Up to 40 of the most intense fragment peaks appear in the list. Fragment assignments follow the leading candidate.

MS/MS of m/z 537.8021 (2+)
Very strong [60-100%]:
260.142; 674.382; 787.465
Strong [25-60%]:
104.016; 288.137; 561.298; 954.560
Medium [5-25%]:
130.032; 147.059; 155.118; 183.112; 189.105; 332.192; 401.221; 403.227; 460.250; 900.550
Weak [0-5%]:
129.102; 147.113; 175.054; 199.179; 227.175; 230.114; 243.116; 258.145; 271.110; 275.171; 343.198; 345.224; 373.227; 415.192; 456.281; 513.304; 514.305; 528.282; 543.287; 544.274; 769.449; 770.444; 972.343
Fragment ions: 147.11 is y(1) | 275.17 is y(2) | 332.19 is y(3) | 403.23 is y(4) | 460.25 is y(5) | 561.30 is y(6) | 674.38 is y(7) | 787.47 is y(8) | 900.55 is y(9) | 288.14 is b(2) | 401.22 is b(3) | 514.31 is b(4) | 129.10 is y(1)-H2O | 258.15 is y(2)-NH3 | 543.29 is y(6)-H2O | 544.27 is y(6)-NH3 | 769.45 is y(8)-H2O | 770.44 is y(8)-NH3 | 147.06 is a(1) | 260.14 is a(2) | 373.23 is a(3) | 199.18 is int. LI-CO | 227.18 is int. LI | 230.11 is int. TGA | 343.20 is int. ITGA
Peptide: C[+71.0371]LIITGAGQK (prob. 0.90)
PTMs: propionamide on C1 | Molecular formula: C46H83N13O14S | Error: -0.6 ppm | Share of listed intensity explained: 80% | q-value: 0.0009 | Species: Eubacterium maltosivorans | Order not shown by the fragments: none

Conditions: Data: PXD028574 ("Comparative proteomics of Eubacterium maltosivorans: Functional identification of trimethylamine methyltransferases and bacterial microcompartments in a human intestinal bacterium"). Organism of origin: Eubacterium maltosivorans. The sample: material: cells; medium: basal medium with 2.5 g/L peptone and 2.5 g/L yeast extract; time: late exponential phase. Cleavage enzyme: trypsin. MS instrument: Orbitrap Exploris 480 | fragmentation: HCD.